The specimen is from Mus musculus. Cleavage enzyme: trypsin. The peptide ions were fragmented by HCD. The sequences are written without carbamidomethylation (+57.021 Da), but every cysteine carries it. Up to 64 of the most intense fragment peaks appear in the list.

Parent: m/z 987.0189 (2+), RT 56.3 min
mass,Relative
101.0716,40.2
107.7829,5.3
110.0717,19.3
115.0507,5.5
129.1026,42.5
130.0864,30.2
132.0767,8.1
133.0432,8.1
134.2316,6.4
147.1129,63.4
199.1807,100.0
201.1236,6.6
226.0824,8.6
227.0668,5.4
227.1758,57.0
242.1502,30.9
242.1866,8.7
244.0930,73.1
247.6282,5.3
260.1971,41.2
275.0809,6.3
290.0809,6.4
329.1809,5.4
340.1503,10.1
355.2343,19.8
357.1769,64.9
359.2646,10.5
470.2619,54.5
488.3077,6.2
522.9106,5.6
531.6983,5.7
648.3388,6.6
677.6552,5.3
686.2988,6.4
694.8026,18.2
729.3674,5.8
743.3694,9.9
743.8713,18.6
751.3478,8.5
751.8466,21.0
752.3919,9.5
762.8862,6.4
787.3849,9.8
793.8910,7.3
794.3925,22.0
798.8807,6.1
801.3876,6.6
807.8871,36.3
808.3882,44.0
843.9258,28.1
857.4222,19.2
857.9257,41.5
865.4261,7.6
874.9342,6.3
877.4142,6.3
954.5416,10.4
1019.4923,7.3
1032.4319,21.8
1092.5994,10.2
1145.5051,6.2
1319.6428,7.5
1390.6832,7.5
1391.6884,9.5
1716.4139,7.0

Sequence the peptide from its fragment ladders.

At charge 2+, a precursor m/z of 987.0189 gives a neutral mass of 1972.023 Da.

y series, read from the C-terminus, starting from water plus a proton (19.018):
y1 147.1129: +128.0951 = K
y2 260.1971: +113.0842 = L/I
y3 359.2646: +99.0675 = V
y4 488.3077: +129.0431 = E
y5 648.3388: +160.0311 = C(+57.02)
y(n) 1019.4923: +371.1535 = residues left unassigned
y(n) 1319.6428: +300.1505 = residues left unassigned
y(n) 1390.6832: +71.0404 = A
Taking the last y ion from MH+ leaves 582.35 = residues left unassigned

Beginning at a proton (1.007), read the b ions from the N-terminus:
b2 227.1758: +226.1685 = possibly L/I + L/I
b3 355.2343: +128.0585 = Q
b4 470.2619: +115.0276 = D
b(n) 954.5416: +484.2797 = residues left unassigned

Given the precursor mass, the b ion at 470.2619 and the y ion at 1390.6832 break bonds that are 113.09 apart: L/I

Combined: [gap 226.1685]QDLA[gap 300.1505][gap 371.1535]CEVLK. These steps give only the mass of each gap. L = Leu or Ile.

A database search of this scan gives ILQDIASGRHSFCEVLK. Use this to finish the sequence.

226.1685 = IL (calculated 226.168)
300.1505 = SGR (calculated 300.155)
371.1535 = HSF (calculated 371.159)
Total: 1972.020 Da calculated, 1972.023 Da from the precursor.

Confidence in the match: confident
Peak labels: y1 147.11, y2 260.20, y3 359.26, y4 488.31, y5 648.34, y8 1019.49, y11 1319.64, y12 1390.68, y13 2+ 752.39, b2 227.18, b3 355.23, b4 470.26, b9 954.54, b13 2+ 743.37, b14 2+ 807.89, b15 2+ 857.42, y1-H2O 129.10, y1-NH3 130.09, y2-H2O 242.19, y13-NH3 2+ 743.87, y14-NH3 2+ 801.39, b14-H2O 2+ 798.88, a2 199.18, int. LQ 242.15, int. QD 244.09, int. CE 290.08, int. IASG 329.18, int. LQD 357.18, imm(Q) 101.07, imm(H) 110.07, imm(C(cam)) 133.04, b14 2+ 13C 808.39, y12 13C 1391.69